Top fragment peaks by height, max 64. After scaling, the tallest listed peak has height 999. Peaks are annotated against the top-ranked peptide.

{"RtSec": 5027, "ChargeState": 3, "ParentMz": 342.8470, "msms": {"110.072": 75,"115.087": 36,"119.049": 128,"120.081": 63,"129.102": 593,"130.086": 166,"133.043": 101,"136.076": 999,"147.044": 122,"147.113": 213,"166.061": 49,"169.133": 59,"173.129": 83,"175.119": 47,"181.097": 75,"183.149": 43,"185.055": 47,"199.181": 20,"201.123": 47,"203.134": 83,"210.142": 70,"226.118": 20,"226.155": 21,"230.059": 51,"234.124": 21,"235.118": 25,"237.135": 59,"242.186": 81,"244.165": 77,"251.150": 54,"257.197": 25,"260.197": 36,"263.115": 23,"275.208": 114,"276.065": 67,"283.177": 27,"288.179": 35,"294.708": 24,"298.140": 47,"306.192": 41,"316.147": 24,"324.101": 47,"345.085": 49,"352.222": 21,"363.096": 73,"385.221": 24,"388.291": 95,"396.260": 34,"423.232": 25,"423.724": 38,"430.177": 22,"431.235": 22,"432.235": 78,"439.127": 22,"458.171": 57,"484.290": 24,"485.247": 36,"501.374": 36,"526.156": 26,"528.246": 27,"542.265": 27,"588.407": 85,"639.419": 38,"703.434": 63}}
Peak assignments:
129.10	y1-H2O
130.09	y1-NH3
133.04	Imm-C(cam)
136.08	Imm-Y
147.11	y1
173.13	SL-CO internal
201.12	SL internal
242.19	LK internal
257.20	y2-H2O
275.21	y2
276.07	C(cam)D internal
294.71	y5^2+
298.14	DSL-H2O internal
316.15	DSL internal
324.10	b2
345.09	C(cam)DS-H2O internal
352.22	y6^2+
363.10	C(cam)DS internal
388.29	y3
423.23	y7-H2O^2+
423.72	y7-NH3^2+
432.24	y7^2+
439.13	b3
501.37	y4
526.16	b4
588.41	y5
703.43	y6
Putative peptide: YC(cam)DSLLKK
How sure: very strong, 99%
Modified residues: carbamidomethylation on C2
Chemical formula: C45H75N11O14S
Error: -2.3 ppm
Intensity explained: 65%
Neutral mass: 1025.519 Da

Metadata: Sample from Homo sapiens. Recorded for this sample: material: cell line; strain: PEO1. For digestion, trypsin was used. Precursors were fragmented using HCD.